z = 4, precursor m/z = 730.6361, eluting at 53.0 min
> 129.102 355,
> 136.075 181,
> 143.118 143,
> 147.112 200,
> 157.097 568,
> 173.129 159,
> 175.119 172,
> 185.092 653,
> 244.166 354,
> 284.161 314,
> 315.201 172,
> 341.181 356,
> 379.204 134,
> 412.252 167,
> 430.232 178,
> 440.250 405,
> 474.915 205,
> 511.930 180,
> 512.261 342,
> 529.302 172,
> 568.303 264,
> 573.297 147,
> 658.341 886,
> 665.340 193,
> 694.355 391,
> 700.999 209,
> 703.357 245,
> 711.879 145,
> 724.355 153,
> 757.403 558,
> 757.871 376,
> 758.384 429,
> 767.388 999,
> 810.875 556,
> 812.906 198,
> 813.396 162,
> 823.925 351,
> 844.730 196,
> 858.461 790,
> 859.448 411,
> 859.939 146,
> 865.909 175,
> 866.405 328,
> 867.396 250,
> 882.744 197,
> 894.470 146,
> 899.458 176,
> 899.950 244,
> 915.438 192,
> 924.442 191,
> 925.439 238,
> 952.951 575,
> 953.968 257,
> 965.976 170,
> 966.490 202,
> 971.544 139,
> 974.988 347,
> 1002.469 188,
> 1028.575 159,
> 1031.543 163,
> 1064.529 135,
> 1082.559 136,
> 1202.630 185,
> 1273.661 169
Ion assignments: y1-H2O at 129.102; a1 at 143.118; y1 at 147.112; y2 at 244.166; y3 at 315.201; y7²⁺ at 379.204; y4 at 430.232; b13³⁺ at 511.930; y5 at 529.302; b15³⁺ at 573.297; y6 at 658.341; b12-H2O²⁺ at 694.355; b12²⁺ at 703.357; y7 at 757.403; b13-H2O²⁺ at 758.384; b13²⁺ at 767.388; b14²⁺ at 823.925; y8 at 858.461; b15²⁺ at 859.448; b18-H2O²⁺ at 965.976; b18-NH3²⁺ at 966.490; y9 at 971.544; b18²⁺ at 974.988; y10 at 1028.575; b19²⁺ at 1031.543; y12 at 1202.630; y13 at 1273.661
Candidate peptides:
1. [+42.0106]-KNHEEEVKGLQAQIASSGLTVEVDAPK, 0.98
Mods: acetylation on the N-terminus | Calculated monoisotopic mass: 2918.4985 Da | Error: +5.7 ppm | Intensity explained: 47% | Backbone bonds with an ion: 14 of 26 | Species: Homo sapiens | Measured neutral mass: 2918.515 Da

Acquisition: Species sampled: Homo sapiens. Proteolysis: trypsin. The peptide ions were fragmented by HCD.